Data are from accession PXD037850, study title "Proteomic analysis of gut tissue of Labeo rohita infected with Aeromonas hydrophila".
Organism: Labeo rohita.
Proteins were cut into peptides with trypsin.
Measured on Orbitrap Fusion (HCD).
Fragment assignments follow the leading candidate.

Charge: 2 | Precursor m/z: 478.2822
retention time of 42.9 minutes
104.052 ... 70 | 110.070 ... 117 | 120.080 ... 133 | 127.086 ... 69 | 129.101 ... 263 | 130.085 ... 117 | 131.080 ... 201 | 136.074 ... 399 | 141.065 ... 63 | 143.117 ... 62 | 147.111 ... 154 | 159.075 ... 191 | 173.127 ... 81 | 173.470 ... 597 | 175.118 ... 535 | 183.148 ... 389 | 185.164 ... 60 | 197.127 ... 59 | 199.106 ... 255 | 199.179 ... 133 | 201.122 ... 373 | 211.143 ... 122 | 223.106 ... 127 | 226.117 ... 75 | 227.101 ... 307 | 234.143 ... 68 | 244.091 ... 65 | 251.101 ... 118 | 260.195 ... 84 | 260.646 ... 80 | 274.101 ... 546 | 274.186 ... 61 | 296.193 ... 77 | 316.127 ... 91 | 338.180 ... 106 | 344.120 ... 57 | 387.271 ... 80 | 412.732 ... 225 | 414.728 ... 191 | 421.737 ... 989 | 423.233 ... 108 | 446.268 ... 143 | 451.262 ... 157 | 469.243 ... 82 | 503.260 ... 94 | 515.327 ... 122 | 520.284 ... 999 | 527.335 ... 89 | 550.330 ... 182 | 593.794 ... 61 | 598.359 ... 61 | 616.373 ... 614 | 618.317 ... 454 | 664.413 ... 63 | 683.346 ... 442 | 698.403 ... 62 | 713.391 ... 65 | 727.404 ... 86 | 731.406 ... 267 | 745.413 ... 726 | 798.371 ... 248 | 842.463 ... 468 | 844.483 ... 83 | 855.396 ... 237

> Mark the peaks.
y1 +R (175.118) | y2 +V (274.186) | y3 +L (387.271) | y4 +Q (515.327) | y5 +T (616.373) | y6 +E (745.413) | y7 +P (842.463) | y7++ (421.737) | b2 +LP (211.143) | y5-H2O (598.359) | y6-H2O (727.404) | y7-H2O++ (412.732) | a2 (183.148)

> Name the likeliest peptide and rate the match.
- LPETQLVR (prob. 0.99)
Probable co-eluting peptide: TGDYPTFR (2+), giving b2 (159.075) | b3 (274.101) | y3 (423.233) | y4 (520.284) | y5 (683.346) | y6 (798.371) | y7 (855.396)